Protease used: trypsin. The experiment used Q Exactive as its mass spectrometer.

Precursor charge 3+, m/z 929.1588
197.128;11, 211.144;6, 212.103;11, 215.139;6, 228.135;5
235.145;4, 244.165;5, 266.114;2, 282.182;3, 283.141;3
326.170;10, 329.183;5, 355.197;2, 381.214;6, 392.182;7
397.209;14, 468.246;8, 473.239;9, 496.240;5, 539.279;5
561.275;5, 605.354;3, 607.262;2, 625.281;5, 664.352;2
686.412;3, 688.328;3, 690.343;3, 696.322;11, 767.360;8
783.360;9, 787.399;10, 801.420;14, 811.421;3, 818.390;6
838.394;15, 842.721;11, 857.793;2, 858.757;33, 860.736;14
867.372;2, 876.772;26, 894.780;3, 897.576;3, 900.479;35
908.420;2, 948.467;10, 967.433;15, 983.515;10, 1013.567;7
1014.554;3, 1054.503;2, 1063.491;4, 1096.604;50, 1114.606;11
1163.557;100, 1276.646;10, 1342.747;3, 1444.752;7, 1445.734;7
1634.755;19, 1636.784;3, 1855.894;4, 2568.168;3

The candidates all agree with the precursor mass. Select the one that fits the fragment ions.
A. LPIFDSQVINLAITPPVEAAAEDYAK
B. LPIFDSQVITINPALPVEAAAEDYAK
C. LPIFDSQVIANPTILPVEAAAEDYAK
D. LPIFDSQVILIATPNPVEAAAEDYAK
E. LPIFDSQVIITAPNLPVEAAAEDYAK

Which one? B, LPIFDSQVITINPALPVEAAAEDYAK.

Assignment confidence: 99%
Fragment matches:
381.214	y3
496.240	y4
625.281	y5
696.322	y6
767.360	y7
838.394	y8
967.433	y9
1163.557	y11
1276.646	y12
1444.752	y14
211.144	b2
801.420	b7
900.479	b8
1013.567	b9
1114.606	b10
607.262	y5-H2O
1096.604	b10-H2O
197.128	internal PV
212.103	internal NP
215.139	internal IT
228.135	internal QV
282.182	internal PAL
283.141	internal NPA
326.170	internal PVE
329.183	internal TIN
397.209	internal PVEA
468.246	internal PVEAA
473.239	internal PIFD
539.279	internal PVEAAA
688.328	internal PIFDSQ